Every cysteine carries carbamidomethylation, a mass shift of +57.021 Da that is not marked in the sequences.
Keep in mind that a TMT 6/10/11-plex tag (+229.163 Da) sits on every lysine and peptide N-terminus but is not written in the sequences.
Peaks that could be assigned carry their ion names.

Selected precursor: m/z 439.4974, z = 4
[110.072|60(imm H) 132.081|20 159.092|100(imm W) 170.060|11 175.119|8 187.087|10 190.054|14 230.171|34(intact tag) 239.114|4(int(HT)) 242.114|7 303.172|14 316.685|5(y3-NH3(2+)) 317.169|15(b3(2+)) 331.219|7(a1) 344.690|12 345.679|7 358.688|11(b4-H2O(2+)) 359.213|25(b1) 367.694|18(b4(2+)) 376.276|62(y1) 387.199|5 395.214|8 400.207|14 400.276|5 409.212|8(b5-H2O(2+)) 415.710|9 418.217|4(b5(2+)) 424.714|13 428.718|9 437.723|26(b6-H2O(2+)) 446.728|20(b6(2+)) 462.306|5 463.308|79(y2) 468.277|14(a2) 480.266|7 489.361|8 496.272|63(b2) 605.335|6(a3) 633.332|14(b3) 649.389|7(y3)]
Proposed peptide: EHHTTGLTWSK
Confidence in the match: firm
Elemental formula: C73[13C]8H125N19[15N]2O22; Matched intensity: 76%; Backbone bonds with an ion: 9 of 10; Species: Mus musculus; Order not shown by the fragments: L7-T8

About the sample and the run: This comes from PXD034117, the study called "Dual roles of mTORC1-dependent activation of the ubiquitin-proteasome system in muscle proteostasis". Organism(s): Mus musculus. The sample: material: skeletal muscle. The protease here was trypsin. Instrument used: Q Exactive HF.